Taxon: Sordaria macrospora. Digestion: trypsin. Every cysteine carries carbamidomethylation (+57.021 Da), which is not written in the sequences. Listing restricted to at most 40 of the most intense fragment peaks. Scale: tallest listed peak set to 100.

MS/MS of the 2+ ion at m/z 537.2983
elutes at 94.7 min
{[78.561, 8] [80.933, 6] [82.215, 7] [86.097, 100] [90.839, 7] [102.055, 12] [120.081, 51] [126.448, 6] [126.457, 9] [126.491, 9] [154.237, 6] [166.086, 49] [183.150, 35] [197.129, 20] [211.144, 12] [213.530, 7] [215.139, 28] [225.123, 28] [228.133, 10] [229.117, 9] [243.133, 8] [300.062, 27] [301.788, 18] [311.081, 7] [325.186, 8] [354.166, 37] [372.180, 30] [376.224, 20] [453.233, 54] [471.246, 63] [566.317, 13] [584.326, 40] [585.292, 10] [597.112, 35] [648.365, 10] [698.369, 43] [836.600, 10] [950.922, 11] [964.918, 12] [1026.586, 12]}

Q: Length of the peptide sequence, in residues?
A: The peptide is 9 residues long.

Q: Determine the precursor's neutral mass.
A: 1072.582 Da, calculated as (m/z − 1.00728) × 2.

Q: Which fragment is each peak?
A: 166.086 y1 +F | 376.224 y3 +PL | 243.133 b2 +EI | 372.180 b3 +E | 471.246 b4 +V | 584.326 b5 +I | 698.369 b6 +N | 225.123 b2-H2O | 354.166 b3-H2O | 453.233 b4-H2O | 566.317 b5-H2O | 102.055 a1 | 215.139 a2 | 183.150 internal-PL-CO | 211.144 internal-PL | 228.133 internal-IN | 229.117 internal-EV | 325.186 internal-INP | 86.097 imm(L/I) | 120.081 imm(F)

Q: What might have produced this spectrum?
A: EIEVINPLF, 0.99

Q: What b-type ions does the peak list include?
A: b2, b3, b4, b5 and b6.